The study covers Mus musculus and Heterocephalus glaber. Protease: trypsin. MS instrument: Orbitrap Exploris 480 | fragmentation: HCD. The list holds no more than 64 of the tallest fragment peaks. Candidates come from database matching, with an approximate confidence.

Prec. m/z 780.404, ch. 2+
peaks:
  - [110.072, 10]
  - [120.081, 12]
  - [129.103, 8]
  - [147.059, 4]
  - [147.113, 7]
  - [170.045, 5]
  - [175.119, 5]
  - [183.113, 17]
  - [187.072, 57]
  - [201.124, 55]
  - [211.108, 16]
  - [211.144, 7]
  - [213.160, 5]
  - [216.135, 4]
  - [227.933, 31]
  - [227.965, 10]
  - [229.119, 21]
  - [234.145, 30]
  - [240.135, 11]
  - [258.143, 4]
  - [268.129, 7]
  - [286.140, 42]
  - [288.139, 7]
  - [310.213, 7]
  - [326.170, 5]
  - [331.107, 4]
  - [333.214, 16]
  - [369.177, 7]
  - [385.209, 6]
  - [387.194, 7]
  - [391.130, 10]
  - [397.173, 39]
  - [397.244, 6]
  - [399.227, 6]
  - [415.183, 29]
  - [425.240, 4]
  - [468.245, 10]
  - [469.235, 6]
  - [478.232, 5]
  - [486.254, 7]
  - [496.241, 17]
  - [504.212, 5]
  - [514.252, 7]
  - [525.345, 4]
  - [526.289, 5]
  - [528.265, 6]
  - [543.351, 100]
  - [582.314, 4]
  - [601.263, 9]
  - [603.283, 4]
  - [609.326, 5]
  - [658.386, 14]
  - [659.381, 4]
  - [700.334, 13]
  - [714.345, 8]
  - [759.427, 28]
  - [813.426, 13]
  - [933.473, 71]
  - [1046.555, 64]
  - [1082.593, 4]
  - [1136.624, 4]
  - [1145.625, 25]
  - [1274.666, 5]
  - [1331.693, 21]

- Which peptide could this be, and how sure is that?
  #1 EVGEVLC[Propionamide]TDPLVSK (confidence 0.90)

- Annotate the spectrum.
  147.11 (y1); 234.15 (y2); 333.21 (y3); 543.35 (y5); 759.43 (y7); 933.47 (y8); 1046.56 (y9); 1145.63 (y10); 1274.67 (y11); 1331.69 (y12); 229.12 (b2); 286.14 (b3); 415.18 (b4); 514.25 (b5); 129.10 (y1-18); 216.14 (y2-18); 525.35 (y5-18); 211.11 (b2-18); 268.13 (b3-18); 397.17 (b4-18); 496.24 (b5-18); 609.33 (b6-18); 201.12 (a2); 258.14 (a3); 486.25 (a5); 187.07 (int. GE); 211.14 (int. PL); 213.16 (int. VL); 288.14 (int. LC[Propionamide]); 310.21 (int. PLV); 326.17 (int. DPL); 385.21 (int. VGEV); 391.13 (int. C[Propionamide]TD); 397.24 (int. PLVS); 399.23 (int. GEVL); 425.24 (int. DPLV); 504.21 (int. LC[Propionamide]TD)

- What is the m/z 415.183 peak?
  m/z 415.183 is due to b4, that is, the first 4 residues (EVGE), charge 1+.

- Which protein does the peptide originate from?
  Succinate-semialdehyde dehydrogenase, mitochondrial (Aldh5a1, Q8BWF0, Mus musculus), residues 254 to 267 (not unique: other genes encoding it, 2).

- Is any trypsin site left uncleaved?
  No missed cleavages.